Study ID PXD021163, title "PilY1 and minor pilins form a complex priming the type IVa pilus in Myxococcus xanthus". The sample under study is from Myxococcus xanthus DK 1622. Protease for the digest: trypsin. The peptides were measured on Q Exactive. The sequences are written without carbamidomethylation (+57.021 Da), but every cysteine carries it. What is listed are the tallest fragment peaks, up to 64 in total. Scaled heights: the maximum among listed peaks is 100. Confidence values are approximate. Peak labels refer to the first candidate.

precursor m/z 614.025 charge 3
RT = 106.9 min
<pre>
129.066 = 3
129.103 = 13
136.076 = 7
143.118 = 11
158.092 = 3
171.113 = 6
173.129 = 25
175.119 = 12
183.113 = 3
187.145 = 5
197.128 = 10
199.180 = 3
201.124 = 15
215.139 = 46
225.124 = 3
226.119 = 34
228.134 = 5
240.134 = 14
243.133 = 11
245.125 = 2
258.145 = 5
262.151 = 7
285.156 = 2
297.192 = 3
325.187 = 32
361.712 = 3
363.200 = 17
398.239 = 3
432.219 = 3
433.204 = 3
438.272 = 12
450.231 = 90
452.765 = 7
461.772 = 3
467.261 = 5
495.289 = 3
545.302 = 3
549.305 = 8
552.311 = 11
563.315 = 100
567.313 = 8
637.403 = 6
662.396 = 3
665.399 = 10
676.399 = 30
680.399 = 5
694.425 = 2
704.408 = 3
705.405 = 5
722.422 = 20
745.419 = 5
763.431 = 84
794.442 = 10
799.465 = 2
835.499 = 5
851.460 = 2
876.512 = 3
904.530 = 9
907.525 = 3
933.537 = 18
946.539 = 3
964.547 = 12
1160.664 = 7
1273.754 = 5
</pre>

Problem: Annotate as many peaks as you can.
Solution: 143.118 = int. LG-CO | 158.092 = y1-NH3 | 171.113 = int. LG | 173.129 = int. IS-CO | 175.119 = y1 | 183.113 = int. IS-H2O | 201.124 = int. IS | 215.139 = a2 | 225.124 = b2-H2O | 226.119 = int. PQ | 228.134 = int. QV | 240.134 = int. GIS-H2O | 243.133 = b2 | 245.125 = y2-NH3 | 258.145 = int. GIS | 262.151 = y2 | 285.156 = int. GGLG | 325.187 = int. PQV | 363.200 = y3 | 398.239 = int. QVLG | 432.219 = y4-H2O | 433.204 = y4-NH3 | 438.272 = int. IPQV | 450.231 = y4 | 495.289 = int. PQVLG | 545.302 = y5-H2O | 549.305 = b5-H2O | 552.311 = int. PQVLGG | 563.315 = y5 | 567.313 = b5 | 676.399 = y6 | 680.399 = b6 | 745.419 = y7-H2O | 763.431 = y7 | 794.442 = b8 | 799.465 = y16²⁺ | 876.512 = y8 | 907.525 = b9 | 933.537 = y9 | 946.539 = b10-H2O | 964.547 = b10 | 1160.664 = y12 | 1273.754 = y13

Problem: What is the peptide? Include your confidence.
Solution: EIPQVLGGLGISILSTSR
Chance of being right: 0.99
Close rivals: n/a

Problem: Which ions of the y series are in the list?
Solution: y1, y2, y3, y4, y5, y6, y7, y8, y9, y12, y13 and y16.